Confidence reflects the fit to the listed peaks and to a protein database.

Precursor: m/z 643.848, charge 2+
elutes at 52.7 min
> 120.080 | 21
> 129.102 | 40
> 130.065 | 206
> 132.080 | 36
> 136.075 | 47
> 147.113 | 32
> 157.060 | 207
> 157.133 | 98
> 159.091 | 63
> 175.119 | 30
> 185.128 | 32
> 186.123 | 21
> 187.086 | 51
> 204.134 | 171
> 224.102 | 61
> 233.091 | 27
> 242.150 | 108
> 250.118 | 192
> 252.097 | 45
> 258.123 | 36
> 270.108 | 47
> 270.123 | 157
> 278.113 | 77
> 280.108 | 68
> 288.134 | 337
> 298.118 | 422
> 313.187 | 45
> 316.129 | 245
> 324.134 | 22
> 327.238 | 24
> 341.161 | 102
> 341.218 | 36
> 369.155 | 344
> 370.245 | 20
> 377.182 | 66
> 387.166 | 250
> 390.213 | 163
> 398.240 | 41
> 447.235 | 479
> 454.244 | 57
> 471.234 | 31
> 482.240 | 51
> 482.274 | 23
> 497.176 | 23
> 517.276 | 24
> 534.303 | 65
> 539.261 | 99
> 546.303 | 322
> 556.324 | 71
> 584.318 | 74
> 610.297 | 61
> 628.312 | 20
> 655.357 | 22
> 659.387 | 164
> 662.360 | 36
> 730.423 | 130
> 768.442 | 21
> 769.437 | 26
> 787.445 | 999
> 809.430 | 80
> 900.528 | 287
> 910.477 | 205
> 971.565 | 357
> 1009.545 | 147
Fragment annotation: nothing assigned
Proposed peptide: none found
Observed mass: 1285.681 Da

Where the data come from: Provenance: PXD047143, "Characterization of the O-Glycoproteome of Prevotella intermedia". The sample originates from Prevotella intermedia ATCC 25611 = DSM 20706. Experimental condition: strain: ATCC 25611. Digest: trypsin. Acquisition was done on Orbitrap Fusion Lumos.